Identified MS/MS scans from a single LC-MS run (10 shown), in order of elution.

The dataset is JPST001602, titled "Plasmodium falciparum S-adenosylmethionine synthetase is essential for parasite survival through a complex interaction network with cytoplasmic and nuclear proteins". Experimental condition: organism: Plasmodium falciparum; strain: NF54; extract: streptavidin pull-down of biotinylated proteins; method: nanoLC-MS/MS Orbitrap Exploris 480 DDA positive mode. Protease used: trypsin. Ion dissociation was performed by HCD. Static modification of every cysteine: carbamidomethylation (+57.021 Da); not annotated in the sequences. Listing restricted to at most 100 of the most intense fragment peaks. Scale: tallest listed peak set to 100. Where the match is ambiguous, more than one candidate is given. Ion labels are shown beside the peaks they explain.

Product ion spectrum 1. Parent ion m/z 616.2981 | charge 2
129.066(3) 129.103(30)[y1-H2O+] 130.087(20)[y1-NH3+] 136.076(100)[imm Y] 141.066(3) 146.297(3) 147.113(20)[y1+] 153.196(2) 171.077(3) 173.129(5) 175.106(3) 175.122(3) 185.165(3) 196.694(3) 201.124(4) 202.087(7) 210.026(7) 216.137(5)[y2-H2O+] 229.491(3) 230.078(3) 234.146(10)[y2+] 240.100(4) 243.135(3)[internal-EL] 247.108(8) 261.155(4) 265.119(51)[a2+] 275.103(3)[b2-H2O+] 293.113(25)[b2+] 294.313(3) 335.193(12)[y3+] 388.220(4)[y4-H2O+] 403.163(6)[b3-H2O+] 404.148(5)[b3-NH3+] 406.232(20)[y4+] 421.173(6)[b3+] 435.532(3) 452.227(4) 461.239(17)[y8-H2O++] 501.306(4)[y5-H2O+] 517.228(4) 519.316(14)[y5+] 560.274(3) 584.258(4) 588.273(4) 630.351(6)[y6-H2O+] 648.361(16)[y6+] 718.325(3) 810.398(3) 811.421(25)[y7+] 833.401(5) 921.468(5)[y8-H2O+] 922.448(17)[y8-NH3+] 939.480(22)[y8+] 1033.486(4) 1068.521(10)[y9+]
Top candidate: YEQYELATSK - 0.99
Formula: C55H82N12O20 | Calculated monoisotopic mass: 1230.5768 Da | Bond coverage: 9 of 9 | Residues whose order the peaks leave open: none

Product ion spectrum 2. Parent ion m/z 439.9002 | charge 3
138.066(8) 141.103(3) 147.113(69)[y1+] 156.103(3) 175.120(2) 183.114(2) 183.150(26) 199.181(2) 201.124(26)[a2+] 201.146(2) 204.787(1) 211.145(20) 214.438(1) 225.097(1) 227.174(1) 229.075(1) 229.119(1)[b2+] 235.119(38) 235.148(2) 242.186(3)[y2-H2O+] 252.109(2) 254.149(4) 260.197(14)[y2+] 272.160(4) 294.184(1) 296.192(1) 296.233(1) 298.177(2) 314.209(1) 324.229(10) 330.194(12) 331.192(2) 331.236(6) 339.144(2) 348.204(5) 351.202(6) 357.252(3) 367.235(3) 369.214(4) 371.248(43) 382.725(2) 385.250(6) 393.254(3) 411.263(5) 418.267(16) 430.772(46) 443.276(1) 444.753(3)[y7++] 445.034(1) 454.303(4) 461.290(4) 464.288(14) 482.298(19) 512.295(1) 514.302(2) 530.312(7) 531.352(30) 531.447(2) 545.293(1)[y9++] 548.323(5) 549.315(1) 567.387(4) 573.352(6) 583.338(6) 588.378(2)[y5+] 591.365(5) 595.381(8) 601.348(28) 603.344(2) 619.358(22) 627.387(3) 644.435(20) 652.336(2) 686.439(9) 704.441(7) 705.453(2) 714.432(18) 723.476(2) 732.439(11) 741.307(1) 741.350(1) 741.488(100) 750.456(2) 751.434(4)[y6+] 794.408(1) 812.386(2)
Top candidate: DINSHYINTIK - 0.90
Formula: C58H92N16O19 | Calculated monoisotopic mass: 1316.6725 Da | Bond coverage: 6 of 10 | Residues whose order the peaks leave open: D1-I2, N3-S4, I7-T9
Likely co-fragmented peptide: HPIISALK (2+, m/z 439.78): b2+ at 235.119, y3+ at 331.236, b3+ at 348.204, y4+ at 418.267, b4+ at 461.290, y5+ at 531.352, b5+ at 548.323, b6+ at 619.358, y6+ at 644.435, b7+ at 732.439, y7+ at 741.488

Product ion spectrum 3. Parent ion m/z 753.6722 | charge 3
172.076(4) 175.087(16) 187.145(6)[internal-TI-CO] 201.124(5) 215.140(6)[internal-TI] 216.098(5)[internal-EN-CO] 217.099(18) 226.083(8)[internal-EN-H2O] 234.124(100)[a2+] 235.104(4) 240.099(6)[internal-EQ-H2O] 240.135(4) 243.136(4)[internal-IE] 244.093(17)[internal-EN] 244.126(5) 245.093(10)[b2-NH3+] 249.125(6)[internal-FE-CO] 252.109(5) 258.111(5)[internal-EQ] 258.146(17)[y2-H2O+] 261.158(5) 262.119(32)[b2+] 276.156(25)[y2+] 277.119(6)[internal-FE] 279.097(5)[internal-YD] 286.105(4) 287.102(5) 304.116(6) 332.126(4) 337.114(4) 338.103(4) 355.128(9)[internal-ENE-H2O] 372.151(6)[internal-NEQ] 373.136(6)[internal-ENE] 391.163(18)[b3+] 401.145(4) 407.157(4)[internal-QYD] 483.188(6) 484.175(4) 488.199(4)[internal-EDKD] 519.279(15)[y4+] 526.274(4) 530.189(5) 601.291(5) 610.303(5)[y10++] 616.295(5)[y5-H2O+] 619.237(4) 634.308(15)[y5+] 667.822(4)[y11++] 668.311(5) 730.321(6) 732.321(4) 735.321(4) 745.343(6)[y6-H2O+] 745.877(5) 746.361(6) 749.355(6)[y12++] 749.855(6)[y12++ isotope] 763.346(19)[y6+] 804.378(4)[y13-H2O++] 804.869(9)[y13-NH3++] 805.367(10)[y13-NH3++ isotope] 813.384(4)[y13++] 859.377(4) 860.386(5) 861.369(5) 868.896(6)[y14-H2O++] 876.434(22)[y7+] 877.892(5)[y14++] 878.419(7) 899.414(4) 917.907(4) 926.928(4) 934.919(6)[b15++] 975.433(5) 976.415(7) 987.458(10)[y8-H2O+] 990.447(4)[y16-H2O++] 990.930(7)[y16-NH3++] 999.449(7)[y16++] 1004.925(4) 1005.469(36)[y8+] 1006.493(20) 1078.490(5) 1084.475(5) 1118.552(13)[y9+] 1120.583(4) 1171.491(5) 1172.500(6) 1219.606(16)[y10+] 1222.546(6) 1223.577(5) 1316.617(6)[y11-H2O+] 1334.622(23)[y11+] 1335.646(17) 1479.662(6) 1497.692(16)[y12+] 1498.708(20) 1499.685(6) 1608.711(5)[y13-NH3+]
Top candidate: NFENEQYDTIELEDKDEK - 0.99
Formula: C96H143N23O40 | Calculated monoisotopic mass: 2257.9863 Da | Bond coverage: 15 of 17 | Residues whose order the peaks leave open: N1-F2, E17-K18

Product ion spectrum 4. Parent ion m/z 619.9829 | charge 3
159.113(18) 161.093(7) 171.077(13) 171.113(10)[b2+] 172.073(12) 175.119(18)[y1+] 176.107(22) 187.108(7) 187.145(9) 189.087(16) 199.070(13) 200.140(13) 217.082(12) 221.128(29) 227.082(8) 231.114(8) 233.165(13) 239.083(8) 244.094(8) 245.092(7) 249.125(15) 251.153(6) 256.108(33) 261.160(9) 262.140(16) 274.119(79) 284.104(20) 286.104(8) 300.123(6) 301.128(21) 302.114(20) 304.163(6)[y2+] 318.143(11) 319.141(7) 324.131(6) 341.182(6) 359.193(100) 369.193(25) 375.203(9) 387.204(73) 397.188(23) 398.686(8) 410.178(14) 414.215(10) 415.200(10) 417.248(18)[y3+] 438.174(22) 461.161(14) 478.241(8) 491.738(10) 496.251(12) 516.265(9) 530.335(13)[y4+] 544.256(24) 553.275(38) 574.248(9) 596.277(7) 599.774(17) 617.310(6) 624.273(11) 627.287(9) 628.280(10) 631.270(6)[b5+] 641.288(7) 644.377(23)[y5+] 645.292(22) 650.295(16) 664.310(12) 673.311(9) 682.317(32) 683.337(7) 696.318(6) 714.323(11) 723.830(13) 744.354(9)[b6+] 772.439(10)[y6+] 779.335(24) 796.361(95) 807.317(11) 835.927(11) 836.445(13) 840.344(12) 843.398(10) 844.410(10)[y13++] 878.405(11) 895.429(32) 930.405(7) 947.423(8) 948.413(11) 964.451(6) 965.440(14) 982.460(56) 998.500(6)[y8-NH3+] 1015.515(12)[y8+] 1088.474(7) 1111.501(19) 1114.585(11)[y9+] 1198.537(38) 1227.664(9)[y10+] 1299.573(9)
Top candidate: AVCYHLVNEQNLIER - 0.90
Formula: C80H128N24O25S | Calculated monoisotopic mass: 1856.9203 Da | Bond coverage: 10 of 14 | Residues whose order the peaks leave open: A1-V2, C3-H5, N8-E9

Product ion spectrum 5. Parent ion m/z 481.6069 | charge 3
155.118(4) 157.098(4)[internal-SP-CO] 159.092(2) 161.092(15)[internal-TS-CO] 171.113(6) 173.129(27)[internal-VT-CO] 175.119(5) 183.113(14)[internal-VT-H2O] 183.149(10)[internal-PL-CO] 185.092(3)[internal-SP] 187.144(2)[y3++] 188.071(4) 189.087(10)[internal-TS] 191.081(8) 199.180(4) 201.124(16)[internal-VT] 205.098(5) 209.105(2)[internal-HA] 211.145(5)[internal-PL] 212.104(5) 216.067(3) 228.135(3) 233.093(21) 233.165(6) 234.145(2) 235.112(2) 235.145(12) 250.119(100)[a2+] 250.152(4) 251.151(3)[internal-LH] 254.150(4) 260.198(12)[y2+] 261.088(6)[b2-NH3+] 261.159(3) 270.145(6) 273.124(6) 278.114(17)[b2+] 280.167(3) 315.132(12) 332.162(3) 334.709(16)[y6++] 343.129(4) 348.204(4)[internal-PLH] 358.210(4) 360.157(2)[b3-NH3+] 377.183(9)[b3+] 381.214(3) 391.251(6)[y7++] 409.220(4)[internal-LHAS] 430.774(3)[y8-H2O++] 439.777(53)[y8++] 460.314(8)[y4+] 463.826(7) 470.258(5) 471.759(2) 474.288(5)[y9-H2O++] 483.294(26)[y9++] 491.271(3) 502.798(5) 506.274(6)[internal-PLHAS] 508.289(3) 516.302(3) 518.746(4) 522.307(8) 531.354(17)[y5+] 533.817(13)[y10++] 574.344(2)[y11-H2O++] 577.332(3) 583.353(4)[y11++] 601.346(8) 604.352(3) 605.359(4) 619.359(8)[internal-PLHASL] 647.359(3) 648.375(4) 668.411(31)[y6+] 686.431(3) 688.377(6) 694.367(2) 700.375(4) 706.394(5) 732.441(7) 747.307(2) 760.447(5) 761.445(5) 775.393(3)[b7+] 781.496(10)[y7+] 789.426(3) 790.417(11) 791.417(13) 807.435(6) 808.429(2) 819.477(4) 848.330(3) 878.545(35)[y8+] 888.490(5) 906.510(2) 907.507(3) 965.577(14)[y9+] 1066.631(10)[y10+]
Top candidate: NYVTSPLHASLIK - 0.99
Formula: C66H107N17O19 | Calculated monoisotopic mass: 1441.7929 Da | Bond coverage: 10 of 12 | Residues whose order the peaks leave open: N1-Y2, I12-K13

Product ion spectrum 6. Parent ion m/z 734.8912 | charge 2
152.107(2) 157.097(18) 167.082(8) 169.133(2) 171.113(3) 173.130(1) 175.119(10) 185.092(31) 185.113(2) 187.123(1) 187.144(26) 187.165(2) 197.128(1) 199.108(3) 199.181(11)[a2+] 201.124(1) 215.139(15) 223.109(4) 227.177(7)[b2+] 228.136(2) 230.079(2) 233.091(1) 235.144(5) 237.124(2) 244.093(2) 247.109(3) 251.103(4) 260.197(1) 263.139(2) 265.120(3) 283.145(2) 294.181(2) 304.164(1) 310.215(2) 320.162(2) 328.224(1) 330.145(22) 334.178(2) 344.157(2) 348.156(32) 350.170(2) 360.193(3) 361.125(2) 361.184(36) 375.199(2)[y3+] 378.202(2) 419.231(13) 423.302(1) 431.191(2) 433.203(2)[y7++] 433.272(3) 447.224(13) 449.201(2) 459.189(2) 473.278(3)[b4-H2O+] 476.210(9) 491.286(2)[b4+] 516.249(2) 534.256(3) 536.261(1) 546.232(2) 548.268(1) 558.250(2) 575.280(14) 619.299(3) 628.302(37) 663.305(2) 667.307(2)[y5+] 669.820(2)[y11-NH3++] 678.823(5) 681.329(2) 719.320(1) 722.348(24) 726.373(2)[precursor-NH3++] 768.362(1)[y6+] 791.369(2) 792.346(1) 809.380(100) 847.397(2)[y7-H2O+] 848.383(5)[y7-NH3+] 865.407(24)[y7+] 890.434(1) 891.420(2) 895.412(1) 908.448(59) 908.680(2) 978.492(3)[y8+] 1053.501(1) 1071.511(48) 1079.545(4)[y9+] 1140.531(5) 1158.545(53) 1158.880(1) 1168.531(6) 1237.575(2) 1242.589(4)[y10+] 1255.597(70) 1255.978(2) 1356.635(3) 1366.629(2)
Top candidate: LLYTLPTYENNK - 0.90
Formula: C68H105N15O21 | Calculated monoisotopic mass: 1467.7609 Da | Bond coverage: 7 of 11 | Residues whose order the peaks leave open: Y8-E9, N10-K12
Likely co-fragmented peptide: ITPSYVSFVDGER (2+, m/z 735.37): y1+ at 175.119, b2+ at 215.139, y2+ at 304.164, y3+ at 361.184, y4+ at 476.210, y5+ at 575.280, y6+ at 722.348, y7+ at 809.380, y8+ at 908.448, y9+ at 1071.511, y10+ at 1158.545, y11+ at 1255.597

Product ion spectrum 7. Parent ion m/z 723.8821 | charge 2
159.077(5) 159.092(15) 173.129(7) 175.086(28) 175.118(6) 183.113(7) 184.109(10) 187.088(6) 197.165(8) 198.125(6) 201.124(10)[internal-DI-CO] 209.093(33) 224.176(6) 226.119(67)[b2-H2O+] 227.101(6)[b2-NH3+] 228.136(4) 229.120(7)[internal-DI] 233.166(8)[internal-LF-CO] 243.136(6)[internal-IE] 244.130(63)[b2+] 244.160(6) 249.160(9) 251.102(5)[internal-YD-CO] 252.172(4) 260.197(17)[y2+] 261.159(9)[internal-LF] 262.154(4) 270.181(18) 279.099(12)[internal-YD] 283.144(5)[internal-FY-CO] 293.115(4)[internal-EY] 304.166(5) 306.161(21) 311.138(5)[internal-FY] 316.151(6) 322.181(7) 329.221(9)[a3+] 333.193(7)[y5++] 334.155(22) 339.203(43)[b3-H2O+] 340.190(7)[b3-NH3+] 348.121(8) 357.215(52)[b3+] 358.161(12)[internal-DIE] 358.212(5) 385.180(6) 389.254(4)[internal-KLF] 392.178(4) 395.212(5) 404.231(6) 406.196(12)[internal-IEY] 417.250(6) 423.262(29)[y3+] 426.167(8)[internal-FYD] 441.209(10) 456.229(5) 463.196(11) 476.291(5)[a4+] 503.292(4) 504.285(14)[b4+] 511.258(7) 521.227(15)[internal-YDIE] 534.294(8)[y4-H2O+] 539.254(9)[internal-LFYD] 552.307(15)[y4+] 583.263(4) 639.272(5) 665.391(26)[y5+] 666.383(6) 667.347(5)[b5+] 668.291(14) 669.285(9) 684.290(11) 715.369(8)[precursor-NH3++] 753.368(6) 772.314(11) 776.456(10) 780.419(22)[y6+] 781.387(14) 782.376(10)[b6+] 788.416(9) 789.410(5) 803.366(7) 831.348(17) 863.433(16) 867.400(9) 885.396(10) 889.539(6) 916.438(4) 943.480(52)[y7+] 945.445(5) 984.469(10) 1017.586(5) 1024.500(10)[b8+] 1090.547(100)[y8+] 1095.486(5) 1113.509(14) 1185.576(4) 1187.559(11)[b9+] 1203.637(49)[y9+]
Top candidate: DKLFYDIEYIK - 0.99
Formula: C70H103N13O20 | Calculated monoisotopic mass: 1445.7442 Da | Bond coverage: 8 of 10 | Residues whose order the peaks leave open: D1-K2, I10-K11

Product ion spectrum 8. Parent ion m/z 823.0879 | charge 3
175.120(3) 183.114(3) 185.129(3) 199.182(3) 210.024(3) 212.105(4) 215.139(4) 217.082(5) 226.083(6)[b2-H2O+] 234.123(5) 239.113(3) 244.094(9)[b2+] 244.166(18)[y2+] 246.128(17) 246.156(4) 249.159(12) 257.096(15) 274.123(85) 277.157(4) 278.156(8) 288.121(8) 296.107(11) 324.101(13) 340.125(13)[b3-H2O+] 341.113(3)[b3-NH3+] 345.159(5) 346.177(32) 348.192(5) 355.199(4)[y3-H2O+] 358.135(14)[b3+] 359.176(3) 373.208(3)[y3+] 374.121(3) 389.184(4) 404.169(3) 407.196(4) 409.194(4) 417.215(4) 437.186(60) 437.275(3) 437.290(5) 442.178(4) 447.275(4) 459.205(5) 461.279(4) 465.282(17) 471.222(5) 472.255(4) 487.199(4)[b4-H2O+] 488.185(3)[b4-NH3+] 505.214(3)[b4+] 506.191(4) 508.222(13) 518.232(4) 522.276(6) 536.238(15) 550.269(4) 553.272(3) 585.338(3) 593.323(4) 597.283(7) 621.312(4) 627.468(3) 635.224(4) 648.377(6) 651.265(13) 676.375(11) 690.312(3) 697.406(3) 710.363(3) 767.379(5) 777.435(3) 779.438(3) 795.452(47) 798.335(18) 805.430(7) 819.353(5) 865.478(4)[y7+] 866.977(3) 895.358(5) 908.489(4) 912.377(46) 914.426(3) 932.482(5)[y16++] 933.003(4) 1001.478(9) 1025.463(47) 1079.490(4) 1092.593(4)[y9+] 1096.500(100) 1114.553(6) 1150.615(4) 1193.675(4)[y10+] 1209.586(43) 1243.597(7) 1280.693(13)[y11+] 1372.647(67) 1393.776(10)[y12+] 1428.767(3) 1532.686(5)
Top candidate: ENNFVNQDIISTNIHEIIEPK - 0.90
Formula: C108H171N29O37 | Calculated monoisotopic mass: 2466.2391 Da | Bond coverage: 11 of 20 | Residues whose order the peaks leave open: E1-N2, N6-I9, N13-I14, H15-I18, P20-K21
Likely co-fragmented peptide: LCYIALNFDEEMK (2+, m/z 823.39): b2+ at 274.123, y2+ at 278.156, y3+ at 407.196, b3+ at 437.186, y4+ at 536.238, b4+ at 550.269, y5+ at 651.265, y6+ at 798.335, y7+ at 912.377, y8+ at 1025.463, y9+ at 1096.500, y10+ at 1209.586, y11+ at 1372.647, y12+ at 1532.686

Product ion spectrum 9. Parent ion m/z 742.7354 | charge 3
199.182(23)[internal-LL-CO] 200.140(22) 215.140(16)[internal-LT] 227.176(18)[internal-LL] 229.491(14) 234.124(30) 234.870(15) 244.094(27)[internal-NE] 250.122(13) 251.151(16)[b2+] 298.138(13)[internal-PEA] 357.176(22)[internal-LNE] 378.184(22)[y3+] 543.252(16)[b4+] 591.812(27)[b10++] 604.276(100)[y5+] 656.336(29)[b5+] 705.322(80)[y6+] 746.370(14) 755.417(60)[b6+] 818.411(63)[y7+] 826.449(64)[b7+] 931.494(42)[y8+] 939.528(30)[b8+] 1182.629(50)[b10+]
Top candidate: LHEYLVALNELLLTPEACK - 0.99
Formula: C101H164N24O30S | Calculated monoisotopic mass: 2225.1766 Da | Bond coverage: 12 of 18 | Residues whose order the peaks leave open: L1-H2, E3-Y4, N9-E10, P15-E16, A17-K19

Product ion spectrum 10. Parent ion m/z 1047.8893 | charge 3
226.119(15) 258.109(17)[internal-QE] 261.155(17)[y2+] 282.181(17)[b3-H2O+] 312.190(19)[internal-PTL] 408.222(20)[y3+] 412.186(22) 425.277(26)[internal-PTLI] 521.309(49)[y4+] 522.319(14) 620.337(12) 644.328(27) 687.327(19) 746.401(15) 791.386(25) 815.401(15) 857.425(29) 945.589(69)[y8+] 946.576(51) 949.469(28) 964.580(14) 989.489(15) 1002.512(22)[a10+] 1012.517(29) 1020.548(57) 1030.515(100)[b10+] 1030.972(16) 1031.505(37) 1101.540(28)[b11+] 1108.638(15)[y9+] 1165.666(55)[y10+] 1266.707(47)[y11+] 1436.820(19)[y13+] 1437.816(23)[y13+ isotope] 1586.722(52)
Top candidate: LVSIDATSENALAQEYGITGYPTLILFNK - 0.90
Formula: C143H225N33O46 | Calculated monoisotopic mass: 3140.6281 Da | Bond coverage: 10 of 28 | Residues whose order the peaks leave open: L1-N10, L12-Y16, G17-I18, P22-I25, N28-K29